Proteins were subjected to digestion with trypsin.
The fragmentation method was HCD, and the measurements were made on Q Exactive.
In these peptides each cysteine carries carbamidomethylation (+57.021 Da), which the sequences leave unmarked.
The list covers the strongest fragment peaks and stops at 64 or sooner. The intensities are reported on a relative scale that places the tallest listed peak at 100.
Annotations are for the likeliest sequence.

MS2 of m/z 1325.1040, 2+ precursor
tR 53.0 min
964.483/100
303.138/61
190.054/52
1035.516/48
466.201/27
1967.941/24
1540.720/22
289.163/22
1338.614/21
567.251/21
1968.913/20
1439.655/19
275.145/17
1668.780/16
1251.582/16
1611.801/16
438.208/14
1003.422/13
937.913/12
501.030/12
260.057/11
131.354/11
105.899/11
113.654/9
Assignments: y2 +NR (289.163) | y8 (964.483) | y9 +A (1035.516) | y11 +TD (1251.582) | y12 +S (1338.614) | y13 +T (1439.655) | y14 +T (1540.720) | y16 +GA (1668.780) | y19 +PTT (1967.941) | b1 +[+42.0106]-M[+15.9949] (190.054) | b2 +I (303.138) | b3 +Y (466.201) | b4 +T (567.251) | a2 (275.145) | a3 (438.208)
Rank 1: [+42.0106]-M[+15.9949]IYTDPTTGATTSTDAPSTNYLNR
Probability correct: 0.99
Runners-up: none
PTMs: acetylation on the N-terminus and oxidation on M1 | Bonds covered: 13 of 23 | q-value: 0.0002 | Observed mass: 2648.193 Da